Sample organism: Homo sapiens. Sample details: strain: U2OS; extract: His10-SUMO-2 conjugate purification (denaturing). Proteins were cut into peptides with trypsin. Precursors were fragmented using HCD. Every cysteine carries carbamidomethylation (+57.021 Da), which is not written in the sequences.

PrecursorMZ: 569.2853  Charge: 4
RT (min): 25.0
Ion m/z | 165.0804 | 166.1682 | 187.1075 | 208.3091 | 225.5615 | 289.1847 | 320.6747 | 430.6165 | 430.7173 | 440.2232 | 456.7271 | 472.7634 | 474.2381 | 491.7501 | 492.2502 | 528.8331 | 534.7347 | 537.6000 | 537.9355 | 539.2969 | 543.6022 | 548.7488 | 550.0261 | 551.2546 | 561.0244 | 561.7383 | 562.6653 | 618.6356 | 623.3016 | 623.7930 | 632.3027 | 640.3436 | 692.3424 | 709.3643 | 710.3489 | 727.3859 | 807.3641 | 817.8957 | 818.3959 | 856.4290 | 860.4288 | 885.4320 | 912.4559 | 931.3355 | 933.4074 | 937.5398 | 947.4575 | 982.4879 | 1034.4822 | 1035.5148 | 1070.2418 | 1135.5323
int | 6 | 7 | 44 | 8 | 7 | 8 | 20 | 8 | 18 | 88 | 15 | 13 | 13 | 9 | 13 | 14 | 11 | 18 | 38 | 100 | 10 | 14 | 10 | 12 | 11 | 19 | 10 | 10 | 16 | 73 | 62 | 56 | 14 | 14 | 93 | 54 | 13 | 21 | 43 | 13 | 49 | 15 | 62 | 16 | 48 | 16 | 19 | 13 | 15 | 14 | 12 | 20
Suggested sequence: RGPEVTSQGVQTSSPACKQEK
Posterior probability: 99%
Mods: only the fixed ones
Formula: C92H156N30O35S
Explained intensity: 63%
Source protein: Ataxin-2 (ATXN2, Q99700)
Protein positions: 876-896
Neutral mass: 2273.112 Da
Marked peaks:
* 692.3424 = y5
* 860.4288 = y7 +PA
* 430.7173 = y7^2+
* 947.4575 = y8 +S
* 474.2381 = y8^2+
* 1034.4822 = y9 +S
* 1135.5323 = y10 +T
* 632.3027 = y11^2+ +Q
* 710.3489 = y13^2+ +GV
* 817.8957 = y15^2+ +SQ
* 982.4879 = y18^2+ +EVT
* 440.2232 = b4
* 539.2969 = b5 +V
* 640.3436 = b6 +T
* 320.6747 = b6^2+
* 727.3859 = b7 +S
* 912.4559 = b9 +QG
* 456.7271 = b9^2+
* 623.3016 = y11-18^2+
* 623.7930 = y11-17^2+
* 709.3643 = b7-18